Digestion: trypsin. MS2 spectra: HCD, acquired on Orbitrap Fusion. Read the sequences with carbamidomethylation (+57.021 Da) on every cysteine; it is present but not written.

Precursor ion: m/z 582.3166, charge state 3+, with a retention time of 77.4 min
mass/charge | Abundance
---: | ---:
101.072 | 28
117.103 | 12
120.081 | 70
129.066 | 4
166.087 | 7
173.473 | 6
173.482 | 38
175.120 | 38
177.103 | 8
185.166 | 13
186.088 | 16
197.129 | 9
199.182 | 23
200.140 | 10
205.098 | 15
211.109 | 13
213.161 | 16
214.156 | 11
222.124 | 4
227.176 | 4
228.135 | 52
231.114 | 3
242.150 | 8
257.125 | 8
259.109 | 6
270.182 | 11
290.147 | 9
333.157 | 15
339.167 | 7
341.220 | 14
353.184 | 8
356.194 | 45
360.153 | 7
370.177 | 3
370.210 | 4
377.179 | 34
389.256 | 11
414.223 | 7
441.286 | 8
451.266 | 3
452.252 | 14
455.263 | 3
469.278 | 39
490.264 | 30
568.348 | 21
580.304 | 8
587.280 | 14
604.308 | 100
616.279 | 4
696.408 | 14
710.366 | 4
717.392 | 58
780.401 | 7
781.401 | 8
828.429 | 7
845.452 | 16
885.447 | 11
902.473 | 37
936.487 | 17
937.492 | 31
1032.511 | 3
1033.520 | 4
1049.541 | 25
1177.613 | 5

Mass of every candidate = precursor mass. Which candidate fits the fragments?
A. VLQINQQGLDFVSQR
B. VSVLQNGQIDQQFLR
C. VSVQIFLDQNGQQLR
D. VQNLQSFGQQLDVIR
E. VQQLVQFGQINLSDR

E fits best.

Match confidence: 0.99
Peak annotations:
101.072 → imm Q
120.081 → imm F
175.120 → y1
177.103 → internal FG-CO
185.166 → internal LV-CO
186.088 → internal GQ
200.140 → a2
205.098 → internal FG
211.109 → b2-NH3
213.161 → internal LV
214.156 → internal QL-CO
228.135 → b2
242.150 → internal QL
257.125 → internal QQ
290.147 → y2
333.157 → internal QFG
339.167 → b3-NH3
341.220 → internal QLV
356.194 → b3
360.153 → y3-NH3
370.210 → internal QQL
377.179 → y3
414.223 → y7-H2O²⁺
441.286 → a4
451.266 → b4-H2O
452.252 → b4-NH3
469.278 → b4
490.264 → y4
568.348 → b5
580.304 → y10-H2O²⁺
587.280 → y5-NH3
604.308 → y5
696.408 → b6
717.392 → y6
828.429 → y7-NH3
845.452 → y7
885.447 → y8-NH3
902.473 → y8
1032.511 → y9-NH3
1033.520 → y9-NH3 isotope
1049.541 → y9